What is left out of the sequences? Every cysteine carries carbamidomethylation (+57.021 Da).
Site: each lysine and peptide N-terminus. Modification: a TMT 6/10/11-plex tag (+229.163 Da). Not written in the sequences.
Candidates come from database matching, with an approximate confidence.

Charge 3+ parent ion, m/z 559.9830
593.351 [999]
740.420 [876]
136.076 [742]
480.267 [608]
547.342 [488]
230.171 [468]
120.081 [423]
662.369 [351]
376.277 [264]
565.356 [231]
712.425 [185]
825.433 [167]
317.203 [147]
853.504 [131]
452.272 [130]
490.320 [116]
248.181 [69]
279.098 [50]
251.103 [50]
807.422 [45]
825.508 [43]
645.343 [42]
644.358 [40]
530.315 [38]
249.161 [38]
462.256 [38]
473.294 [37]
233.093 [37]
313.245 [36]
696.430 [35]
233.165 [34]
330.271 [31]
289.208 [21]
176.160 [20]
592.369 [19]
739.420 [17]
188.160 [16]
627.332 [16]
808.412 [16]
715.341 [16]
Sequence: SYIFIYDGNK (99%)
PTMs: only the fixed ones
Formula: C74[13C]8H122N14[15N]2O21
Share of listed intensity explained: 95%
Cleavages seen: 9 of 9
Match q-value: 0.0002
Protein match: Leukocyte surface antigen CD47 (Cd47, Q61735)
Organism: Mus musculus
Measured neutral mass: 1676.927 Da
Residues the ladder does not order: none
What each peak is: Imm-F at 120.081, Imm-Y at 136.076, cleaved tag at 230.171, int. YD-CO at 251.103, int. YD at 279.098, a1 at 289.208, b1 at 317.203, y1 at 376.277, a2 at 452.272, b2-H2O at 462.256, y2-NH3 at 473.294, b2 at 480.267, y2 at 490.320, y3-NH3 at 530.315, y3 at 547.342, a3 at 565.356, b3 at 593.351, y4-H2O at 644.358, y4-NH3 at 645.343, y4 at 662.369, a4 at 712.425, b4 at 740.420, y5-H2O at 807.422, y5-NH3 at 808.412, y5 at 825.433, a5 at 825.508, b5 at 853.504

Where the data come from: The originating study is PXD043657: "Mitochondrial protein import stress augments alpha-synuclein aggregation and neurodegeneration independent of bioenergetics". The sample was taken from Mus musculus. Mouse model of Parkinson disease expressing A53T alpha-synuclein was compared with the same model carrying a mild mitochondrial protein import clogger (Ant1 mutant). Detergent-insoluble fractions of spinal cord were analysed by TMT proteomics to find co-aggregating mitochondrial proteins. Sample details: material: spinal cord, Triton X-100 insoluble fraction; extract: 0.5% Triton X-100 insoluble fraction. The proteins underwent trypsin digestion. The spectra were recorded on Orbitrap Fusion Lumos.